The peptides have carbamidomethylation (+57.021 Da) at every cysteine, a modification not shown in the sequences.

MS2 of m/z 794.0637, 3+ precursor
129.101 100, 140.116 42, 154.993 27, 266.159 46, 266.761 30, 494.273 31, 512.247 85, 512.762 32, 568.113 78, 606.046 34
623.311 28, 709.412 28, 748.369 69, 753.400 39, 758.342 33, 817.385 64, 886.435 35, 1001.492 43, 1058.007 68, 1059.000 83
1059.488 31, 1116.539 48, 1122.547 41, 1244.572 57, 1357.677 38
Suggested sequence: HKGSFETVHIQDALGHEFATR [90%]
Mods: none; Molecular formula: C105H158N32O32; Monoisotopic mass: 2379.1720 Da; Error: -1.1 ppm; Backbone bonds with an ion: 10 of 20; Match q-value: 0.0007
Fragment matches: 266.159 (b2); 494.273 (y4); 512.247 (b9++); 623.311 (y5); 748.369 (y20+++); 817.385 (y7); 886.435 (b8); 1001.492 (y9); 1058.007 (y19++); 1116.539 (y10); 1244.572 (y11); 1357.677 (y12)

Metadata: Sample details: organism: Nicotiana benthamiana. Enzyme: trypsin. Tandem mass spectra were obtained on Orbitrap Exploris 480 by means of HCD fragmentation.